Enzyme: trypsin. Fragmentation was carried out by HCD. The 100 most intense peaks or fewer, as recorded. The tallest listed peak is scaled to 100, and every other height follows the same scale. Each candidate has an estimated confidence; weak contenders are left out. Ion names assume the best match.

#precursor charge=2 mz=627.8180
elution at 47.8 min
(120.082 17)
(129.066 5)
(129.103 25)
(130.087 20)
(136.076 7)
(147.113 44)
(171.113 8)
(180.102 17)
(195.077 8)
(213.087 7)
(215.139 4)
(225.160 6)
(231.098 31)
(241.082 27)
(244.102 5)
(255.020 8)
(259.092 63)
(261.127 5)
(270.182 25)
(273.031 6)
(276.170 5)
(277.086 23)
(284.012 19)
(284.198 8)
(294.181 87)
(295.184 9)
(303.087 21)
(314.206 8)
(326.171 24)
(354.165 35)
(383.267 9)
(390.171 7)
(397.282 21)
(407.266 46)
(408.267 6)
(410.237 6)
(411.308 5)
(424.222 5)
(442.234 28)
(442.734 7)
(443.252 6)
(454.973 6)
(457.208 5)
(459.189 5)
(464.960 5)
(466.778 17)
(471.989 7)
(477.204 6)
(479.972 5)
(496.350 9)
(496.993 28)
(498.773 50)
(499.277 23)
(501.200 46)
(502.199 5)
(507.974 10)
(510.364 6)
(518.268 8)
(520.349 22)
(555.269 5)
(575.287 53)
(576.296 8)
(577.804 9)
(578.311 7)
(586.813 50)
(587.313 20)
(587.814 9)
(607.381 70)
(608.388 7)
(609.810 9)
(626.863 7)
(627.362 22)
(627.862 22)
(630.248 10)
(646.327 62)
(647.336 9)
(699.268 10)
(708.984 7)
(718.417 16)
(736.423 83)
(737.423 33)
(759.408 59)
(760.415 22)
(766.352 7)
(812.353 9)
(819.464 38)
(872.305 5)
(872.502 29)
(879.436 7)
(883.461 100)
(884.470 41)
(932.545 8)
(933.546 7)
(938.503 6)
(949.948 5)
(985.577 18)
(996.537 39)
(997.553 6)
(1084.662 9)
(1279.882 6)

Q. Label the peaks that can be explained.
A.
m/z 147.113: y1 +K
m/z 294.181: y2 +F
m/z 407.266: y3 +L
m/z 520.349: y4 +I
m/z 607.381: y5 +S
m/z 736.423: y6 +E
m/z 883.461: y7 +M[Oxidation]
m/z 442.234: y7(2+)
m/z 996.537: y8 +I
m/z 498.773: y8(2+)
m/z 259.092: b2 +EE
m/z 129.103: y1-H2O
m/z 130.087: y1-NH3
m/z 276.170: y2-H2O
m/z 718.417: y6-H2O
m/z 819.464: y7-CH4SO
m/z 410.237: y7-CH4SO(2+)
m/z 932.545: y8-CH4SO
m/z 466.778: y8-CH4SO(2+)
m/z 241.082: b2-H2O
m/z 354.165: b3-H2O
m/z 501.200: b4-H2O
m/z 630.248: b5-H2O
m/z 231.098: a2
m/z 261.127: int(IM[Oxidation])
m/z 277.086: int(M[Oxidation]E)
m/z 314.206: int(SIL)
m/z 390.171: int(EIM[Oxidation])
m/z 443.252: int(ESIL)
m/z 477.204: int(IM[Oxidation]ES)
m/z 120.082: Imm-F
m/z 295.184: y2 M+1
m/z 408.267: y3 M+1
m/z 442.734: y7(2+) M+1
m/z 499.277: y8(2+) M+1
m/z 502.199: b4-H2O M+1
m/z 608.388: y5 M+1
m/z 737.423: y6 M+1
m/z 884.470: y7 M+1
m/z 933.546: y8-CH4SO M+1

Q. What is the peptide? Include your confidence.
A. EEIM[Oxidation]ESILFK 99%